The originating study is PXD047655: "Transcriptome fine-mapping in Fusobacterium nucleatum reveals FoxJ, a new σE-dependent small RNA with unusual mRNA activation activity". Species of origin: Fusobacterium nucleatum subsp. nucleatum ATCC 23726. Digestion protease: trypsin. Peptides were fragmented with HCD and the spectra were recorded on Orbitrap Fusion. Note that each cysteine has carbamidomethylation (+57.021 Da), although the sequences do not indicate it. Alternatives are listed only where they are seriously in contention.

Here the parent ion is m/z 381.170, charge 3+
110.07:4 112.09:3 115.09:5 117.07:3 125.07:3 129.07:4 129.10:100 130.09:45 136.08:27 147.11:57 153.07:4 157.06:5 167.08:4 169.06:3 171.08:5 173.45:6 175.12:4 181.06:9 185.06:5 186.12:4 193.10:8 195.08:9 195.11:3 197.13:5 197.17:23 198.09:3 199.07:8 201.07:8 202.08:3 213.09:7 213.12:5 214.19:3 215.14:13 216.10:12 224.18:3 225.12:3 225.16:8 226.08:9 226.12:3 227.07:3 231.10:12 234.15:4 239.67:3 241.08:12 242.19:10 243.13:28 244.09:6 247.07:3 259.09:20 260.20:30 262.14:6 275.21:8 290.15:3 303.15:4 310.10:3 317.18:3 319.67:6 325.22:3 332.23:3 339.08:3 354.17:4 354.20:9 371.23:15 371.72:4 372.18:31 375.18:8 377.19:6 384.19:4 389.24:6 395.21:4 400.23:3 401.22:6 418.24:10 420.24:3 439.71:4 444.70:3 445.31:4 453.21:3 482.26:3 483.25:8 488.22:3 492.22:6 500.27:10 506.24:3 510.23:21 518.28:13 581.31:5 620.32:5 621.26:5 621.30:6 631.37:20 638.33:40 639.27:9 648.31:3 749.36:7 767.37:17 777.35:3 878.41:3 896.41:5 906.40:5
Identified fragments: 112.09 -> R-NH3 immonium, 129.10 -> y1-H2O, 130.09 -> y1-NH3, 136.08 -> Y immonium, 147.11 -> y1, 262.14 -> y2, 319.67 -> y5 2+, 375.18 -> y6-H2O 2+, 377.19 -> internal-GYR, 384.19 -> y6 2+, 400.23 -> y3-H2O, 401.22 -> y3-NH3, 418.24 -> y3, 439.71 -> y7-H2O 2+, 492.22 -> internal-GYRD, 506.24 -> internal-EGYR, 581.31 -> y4, 620.32 -> y5-H2O, 621.30 -> y5-NH3, 638.33 -> y5, 749.36 -> y6-H2O, 767.37 -> y6, 878.41 -> y7-H2O, 896.41 -> y7
Putative peptide: MNEEGYRDK (99%)
Mods: none
Elemental formula: C46H72N14O18S
Calculated mass: 1140.4870 Da
Matched intensity: 41%
Cleavages seen: 7 of 8